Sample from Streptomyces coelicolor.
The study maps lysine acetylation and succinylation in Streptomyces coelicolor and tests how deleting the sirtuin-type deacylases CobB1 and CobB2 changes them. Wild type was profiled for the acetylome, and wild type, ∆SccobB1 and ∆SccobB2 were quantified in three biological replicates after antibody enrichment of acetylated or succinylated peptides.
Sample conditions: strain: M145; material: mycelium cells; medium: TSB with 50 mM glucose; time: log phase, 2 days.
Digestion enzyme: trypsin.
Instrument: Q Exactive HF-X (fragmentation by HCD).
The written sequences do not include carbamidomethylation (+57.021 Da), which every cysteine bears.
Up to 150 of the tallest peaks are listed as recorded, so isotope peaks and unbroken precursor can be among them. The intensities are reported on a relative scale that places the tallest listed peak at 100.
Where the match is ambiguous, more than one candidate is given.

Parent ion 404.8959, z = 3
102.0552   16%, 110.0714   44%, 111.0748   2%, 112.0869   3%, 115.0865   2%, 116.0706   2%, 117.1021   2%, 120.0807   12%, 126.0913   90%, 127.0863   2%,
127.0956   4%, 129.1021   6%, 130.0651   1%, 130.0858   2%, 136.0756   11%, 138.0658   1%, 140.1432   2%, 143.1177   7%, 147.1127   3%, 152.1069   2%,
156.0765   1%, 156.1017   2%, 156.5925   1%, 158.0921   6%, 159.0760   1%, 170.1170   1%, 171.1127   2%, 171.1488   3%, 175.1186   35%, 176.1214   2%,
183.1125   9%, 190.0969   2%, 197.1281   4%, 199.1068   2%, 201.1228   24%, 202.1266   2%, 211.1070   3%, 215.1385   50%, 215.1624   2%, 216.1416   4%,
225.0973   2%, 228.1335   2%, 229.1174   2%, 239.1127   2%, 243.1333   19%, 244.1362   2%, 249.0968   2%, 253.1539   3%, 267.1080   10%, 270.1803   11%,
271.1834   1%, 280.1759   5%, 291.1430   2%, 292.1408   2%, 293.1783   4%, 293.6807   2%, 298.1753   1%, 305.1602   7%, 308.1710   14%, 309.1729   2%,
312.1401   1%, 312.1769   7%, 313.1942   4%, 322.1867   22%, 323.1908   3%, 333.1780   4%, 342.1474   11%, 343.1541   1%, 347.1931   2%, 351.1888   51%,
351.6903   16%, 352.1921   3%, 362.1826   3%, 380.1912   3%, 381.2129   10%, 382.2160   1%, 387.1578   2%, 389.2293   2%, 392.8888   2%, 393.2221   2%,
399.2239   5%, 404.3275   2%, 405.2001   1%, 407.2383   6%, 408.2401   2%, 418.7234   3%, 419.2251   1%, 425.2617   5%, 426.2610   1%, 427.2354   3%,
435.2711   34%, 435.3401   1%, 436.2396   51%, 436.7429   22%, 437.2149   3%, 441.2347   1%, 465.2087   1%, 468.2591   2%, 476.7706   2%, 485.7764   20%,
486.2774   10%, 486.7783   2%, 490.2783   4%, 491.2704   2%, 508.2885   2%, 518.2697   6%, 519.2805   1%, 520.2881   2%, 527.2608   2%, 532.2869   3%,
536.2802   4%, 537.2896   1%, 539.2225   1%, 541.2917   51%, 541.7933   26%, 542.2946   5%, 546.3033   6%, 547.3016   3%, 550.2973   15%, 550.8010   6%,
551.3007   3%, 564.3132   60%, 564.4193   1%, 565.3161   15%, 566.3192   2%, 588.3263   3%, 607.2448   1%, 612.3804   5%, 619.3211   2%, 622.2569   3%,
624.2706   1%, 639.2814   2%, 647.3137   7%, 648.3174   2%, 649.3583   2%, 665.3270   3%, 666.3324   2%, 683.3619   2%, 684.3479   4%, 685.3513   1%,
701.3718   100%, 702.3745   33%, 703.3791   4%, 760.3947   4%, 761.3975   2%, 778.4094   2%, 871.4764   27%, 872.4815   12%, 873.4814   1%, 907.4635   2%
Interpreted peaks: 175.1186 [y1]; 322.1867 [y2]; 435.2711 [y3]; 564.3132 [y4]; 701.3718 [y5]; 351.1888 [y5++]; 871.4764 [y6]; 436.2396 [y6++]; 485.7764 [y7++]; 550.2973 [y8++]; 243.1333 [b2]; 778.4094 [b6]; 158.0921 [y1-NH3]; 305.1602 [y2-NH3]; 546.3033 [y4-H2O]; 683.3619 [y5-H2O]; 684.3479 [y5-NH3]; 427.2354 [y6-H2O++]; 476.7706 [y7-H2O++]; 541.2917 [y8-H2O++]; 760.3947 [b6-H2O]; 215.1385 [a2]; 399.2239 [precursor-NH3+++]; 201.1228 [EV-CO internal]; 211.1070 [EV-H2O internal]; 229.1174 [EV internal]; 239.1127 [HE-CO internal]; 249.0968 [HE-H2O internal]; 267.1080 [HE internal]; 270.1803 [VK(ac) internal]; 280.1759 [K(ac)H-CO internal]; 308.1710 [K(ac)H internal]; 362.1826 [HEI-H2O internal]; 380.1912 [HEI internal]; 407.2383 [VK(ac)H internal]; 437.2149 [K(ac)HE internal]; 527.2608 [HEIF internal]; 536.2802 [EVK(ac)H internal]; 102.0552 [immonium E]; 110.0714 [immonium H]; 112.0869 [immonium R-NH3]; 120.0807 [immonium F]; 126.0913 [immonium K(ac)-NH3]; 143.1177 [immonium K(ac)]; 111.0748 [immonium H isotope]; 127.0956 [immonium K(ac)-NH3 isotope]; 176.1214 [y1 isotope]; 202.1266 [EV-CO internal isotope]; 216.1416 [a2 isotope]; 244.1362 [b2 isotope]; 271.1834 [VK(ac) internal isotope]; 309.1729 [K(ac)H internal isotope]; 323.1908 [y2 isotope]; 351.6903 [y5++ isotope]; 352.1921 [y5++ 2nd isotope]; 408.2401 [VK(ac)H internal isotope]; 436.7429 [y6++ isotope]; 486.2774 [y7++ isotope]; 486.7783 [y7++ 2nd isotope]; 541.7933 [y8-H2O++ isotope]; 542.2946 [y8-H2O++ 2nd isotope]; 547.3016 [y4-H2O isotope]; 550.8010 [y8++ isotope]; 551.3007 [y8++ 2nd isotope]; 565.3161 [y4 isotope]; 566.3192 [y4 2nd isotope]; 685.3513 [y5-NH3 isotope]; 702.3745 [y5 isotope]; 703.3791 [y5 2nd isotope]; 761.3975 [b6-H2O isotope]; 872.4815 [y6 isotope]; 873.4814 [y6 2nd isotope]
Match: LEVK(ac)HEIFR - near certain
PTMs: acetylation on K4; Formula: C56H89N15O15; Calculated mass: 1211.6663 Da; Mass error: -0.3 ppm; Matched intensity: 83%; Backbone bonds with an ion: 8 of 8; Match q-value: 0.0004; Protein: 3-hydroxybutyryl-coA dehydrogenase (SCO5385, Q9K4C6); Protein positions: 93-101; Measured neutral mass: 1211.666 Da